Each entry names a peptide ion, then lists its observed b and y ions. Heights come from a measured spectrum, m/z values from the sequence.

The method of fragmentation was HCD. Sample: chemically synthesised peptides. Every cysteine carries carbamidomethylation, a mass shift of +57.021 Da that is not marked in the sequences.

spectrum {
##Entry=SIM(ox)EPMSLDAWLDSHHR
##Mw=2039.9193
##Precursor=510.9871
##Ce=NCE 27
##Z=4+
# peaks
175.1190 = 8 (y1+); 201.1234 = 19 (b2+)
225.1220 = 1 (y3++); 268.6380 = 4 (y4++)
312.1779 = 11 (y2+); 317.4912 = 2 (y7+++)
326.1515 = 5 (y5++); 348.1588 = 4 (b3+)
382.6935 = 12 (y6++); 417.2073 = 3 (y10+++)
449.2368 = 3 (y3+); 475.7332 = 30 (y7++)
477.2014 = 20 (b4+); 511.2518 = 71 (y8++)
522.2490 = 7 (y13+++); 536.2688 = 12 (y4+)
568.7653 = 100 (y9++); 574.2542 = 21 (b5+)
614.2750 = 2 (y15+++); 625.3073 = 30 (y10++)
651.2958 = 30 (y5+); 668.8233 = 68 (y11++)
705.2946 = 11 (b6+); 734.3435 = 4 (y12++)
764.3798 = 26 (y6+); 782.8699 = 9 (y13++)
792.3267 = 14 (b7+); 847.3912 = 2 (y14++)
950.4591 = 7 (y7+); 1021.4962 = 3 (y8+)
1136.5232 = 2 (y9+)
}

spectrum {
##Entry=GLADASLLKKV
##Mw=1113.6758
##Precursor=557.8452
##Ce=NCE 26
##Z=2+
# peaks
171.1128 = 75 (b2+); 242.1499 = 25 (b3+)
246.1812 = 38 (y2+); 357.1768 = 25 (b4+)
374.2762 = 25 (y3+); 437.2738 = 25 (y8++)
472.7924 = 100 (y9++); 487.3603 = 12 (y4+)
529.3344 = 12 (y10++); 687.4763 = 38 (y6+)
741.4141 = 12 (b8+); 758.5134 = 38 (y7+)
873.5404 = 50 (y8+); 944.5775 = 75 (y9+)
}

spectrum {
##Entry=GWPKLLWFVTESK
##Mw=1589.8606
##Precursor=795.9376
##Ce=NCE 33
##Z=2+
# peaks
147.1128 = 16 (y1+); 234.1448 = 46 (y2+)
244.1080 = 39 (b2+); 341.1608 = 2 (b3+)
363.1874 = 11 (y3+); 464.2351 = 40 (y4+)
563.3035 = 19 (y5+); 564.3237 = 8 (b9++)
582.3398 = 13 (b5+); 625.8608 = 12 (y10++)
674.3872 = 100 (y11++); 695.4239 = 9 (b6+)
710.3719 = 35 (y6+); 881.5032 = 3 (b7+)
896.4512 = 53 (y7+); 1009.5353 = 52 (y8+)
1028.5717 = 2 (b8+); 1122.6194 = 57 (y9+)
1250.7144 = 13 (y10+); 1347.7671 = 27 (y11+)
}

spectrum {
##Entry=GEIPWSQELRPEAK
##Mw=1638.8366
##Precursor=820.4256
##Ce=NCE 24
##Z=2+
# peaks
147.1128 = 1 (y1+); 187.0713 = 4 (b2+)
218.1499 = 4 (y2+); 300.1554 = 4 (b3+)
397.2082 = 1 (b4+); 444.2453 = 7 (y4+)
600.3464 = 3 (y5+); 670.8515 = 100 (y11++)
713.4304 = 3 (y6+); 727.3936 = 18 (y12++)
842.4730 = 3 (y7+); 927.4207 = 1 (b8+)
970.5316 = 3 (y8+); 1040.5048 = 1 (b9+)
1057.5636 = 6 (y9+); 1196.6058 = 5 (b10+)
1243.6429 = 3 (y10+); 1340.6957 = 17 (y11+)
1422.7012 = 3 (b12+)
}

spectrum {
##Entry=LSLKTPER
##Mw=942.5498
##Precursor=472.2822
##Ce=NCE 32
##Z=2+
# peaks
175.1190 = 22 (y1+); 201.1234 = 25 (b2+)
304.1616 = 1 (y2+); 315.6821 = 21 (y5++)
372.2242 = 15 (y6++); 401.2143 = 46 (y3+)
415.7402 = 54 (y7++); 442.3024 = 2 (b4+)
502.2620 = 100 (y4+); 543.3501 = 6 (b5+)
630.3569 = 78 (y5+); 743.4410 = 35 (y6+)
769.4454 = 2 (b7+); 830.4730 = 23 (y7+)
}